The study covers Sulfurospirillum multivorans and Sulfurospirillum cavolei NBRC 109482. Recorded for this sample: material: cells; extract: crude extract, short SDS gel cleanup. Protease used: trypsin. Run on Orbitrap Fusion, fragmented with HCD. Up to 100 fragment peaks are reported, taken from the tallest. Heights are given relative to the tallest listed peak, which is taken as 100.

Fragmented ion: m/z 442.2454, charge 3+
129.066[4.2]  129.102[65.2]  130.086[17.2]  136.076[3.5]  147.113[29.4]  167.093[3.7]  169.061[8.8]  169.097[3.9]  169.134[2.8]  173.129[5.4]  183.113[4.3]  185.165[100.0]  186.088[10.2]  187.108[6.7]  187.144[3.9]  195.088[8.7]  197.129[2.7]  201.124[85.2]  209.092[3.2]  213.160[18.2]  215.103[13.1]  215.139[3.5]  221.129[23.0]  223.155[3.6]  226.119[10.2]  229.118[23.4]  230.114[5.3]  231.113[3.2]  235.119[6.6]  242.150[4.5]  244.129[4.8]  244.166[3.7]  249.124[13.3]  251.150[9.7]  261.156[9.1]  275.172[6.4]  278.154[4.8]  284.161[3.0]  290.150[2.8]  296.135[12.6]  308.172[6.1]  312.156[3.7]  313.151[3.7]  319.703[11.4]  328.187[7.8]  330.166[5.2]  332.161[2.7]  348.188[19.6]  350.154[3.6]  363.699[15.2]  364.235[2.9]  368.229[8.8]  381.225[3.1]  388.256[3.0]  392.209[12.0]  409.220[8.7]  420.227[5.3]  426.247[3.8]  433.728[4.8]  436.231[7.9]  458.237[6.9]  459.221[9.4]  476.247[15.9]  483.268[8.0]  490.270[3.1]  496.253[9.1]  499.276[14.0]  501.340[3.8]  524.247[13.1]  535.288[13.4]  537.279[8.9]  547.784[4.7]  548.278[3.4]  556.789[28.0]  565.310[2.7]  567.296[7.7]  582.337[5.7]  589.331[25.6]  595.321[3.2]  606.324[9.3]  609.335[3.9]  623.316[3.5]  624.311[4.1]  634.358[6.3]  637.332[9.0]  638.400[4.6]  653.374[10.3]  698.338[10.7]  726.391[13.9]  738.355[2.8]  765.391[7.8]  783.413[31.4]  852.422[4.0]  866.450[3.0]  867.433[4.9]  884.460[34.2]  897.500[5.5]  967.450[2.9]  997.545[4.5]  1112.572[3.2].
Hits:
#1 IVDLTGHLQSNK - firm
Mods: none; Calculated mass: 1323.7147 Da; Precursor mass error: -0.2 ppm; Share of listed intensity explained: 70%; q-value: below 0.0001; Protein: Small ribosomal subunit protein uS15 (rpsO, A0AA86AMM0); Residues: 36-47; Species: Sulfurospirillum multivorans; Observed mass: 1323.714 Da; Residues the ladder does not order: none
Peak identities:
mz,ion
185.165,a2
201.124,int(DL-CO)
129.102,y1-H2O
884.460,y8
783.413,y7
147.113,y1
556.789,y10++
589.331,y5
229.118,int(DL)
348.188,y3
213.160,b2
130.086,y1-NH3
476.247,y4
363.699,y6++
499.276,y9++
726.391,y6
215.103,int(VD)
296.135,int(TGH)
392.209,y7++
251.150,int(HL)
459.221,y4-NH3
606.324,y11++
261.156,y2
409.220,int(LTGH)
195.088,int(GH)
436.231,int(GHLQ)
328.187,b3
458.237,y4-H2O
187.108,int(VD-CO)
308.172,int(GHL)
230.114,y4-NH3++
330.166,int(DLT)
867.433,y8-NH3
244.129,y2-NH3
433.728,y8-H2O++
547.784,y10-H2O++
242.150,int(LQ)
997.545,y9
187.144,int(LT-CO)
312.156,int(DLT-H2O)
167.093,int(GH-CO)
223.155,int(HL-CO)
215.139,int(LT)
548.278,y10-NH3++
1112.572,y10
490.270,y9-H2O++
866.450,y8-H2O
197.129,int(LT-H2O)